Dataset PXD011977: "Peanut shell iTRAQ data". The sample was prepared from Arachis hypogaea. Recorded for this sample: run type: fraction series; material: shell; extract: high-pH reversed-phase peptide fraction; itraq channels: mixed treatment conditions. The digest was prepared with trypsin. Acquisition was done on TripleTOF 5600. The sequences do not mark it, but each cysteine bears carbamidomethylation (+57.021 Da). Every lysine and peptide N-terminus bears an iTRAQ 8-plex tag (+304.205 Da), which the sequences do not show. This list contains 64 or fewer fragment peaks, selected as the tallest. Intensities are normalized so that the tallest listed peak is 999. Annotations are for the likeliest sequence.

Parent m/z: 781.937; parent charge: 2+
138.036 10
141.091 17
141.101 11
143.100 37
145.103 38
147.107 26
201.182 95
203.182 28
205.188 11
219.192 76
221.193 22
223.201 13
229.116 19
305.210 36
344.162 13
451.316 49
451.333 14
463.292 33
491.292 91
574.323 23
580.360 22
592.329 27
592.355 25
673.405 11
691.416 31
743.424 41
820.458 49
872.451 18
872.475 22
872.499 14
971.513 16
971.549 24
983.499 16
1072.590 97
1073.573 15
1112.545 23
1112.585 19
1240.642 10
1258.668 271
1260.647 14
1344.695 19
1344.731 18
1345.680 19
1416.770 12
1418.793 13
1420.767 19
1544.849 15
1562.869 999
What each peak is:
| m/z | ion |
|---|---|
| 451.316 | y(1) |
| 580.360 | y(2) |
| 743.424 | y(3) |
| 872.475 | y(4) |
| 971.549 | y(5) |
| 1072.590 | y(6) |
| 491.292 | b(1) |
| 592.329 | b(2) |
| 691.416 | b(3) |
| 820.458 | b(4) |
| 983.499 | b(5) |
| 1112.545 | b(6) |
| 574.323 | b(2)-H2O |
| 673.405 | b(3)-H2O |
| 463.292 | a(1) |
| 1562.869 | parent |
| 305.210 | intact tag |
Proposed peptide: WTVEYEK
Reliability: 99%
Modified residues: only the fixed ones | Elemental formula: C59[13C]14H111N15[15N]2O20 | Intensity explained: 63% | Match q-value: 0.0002 | Precursor neutral mass: 1561.859 Da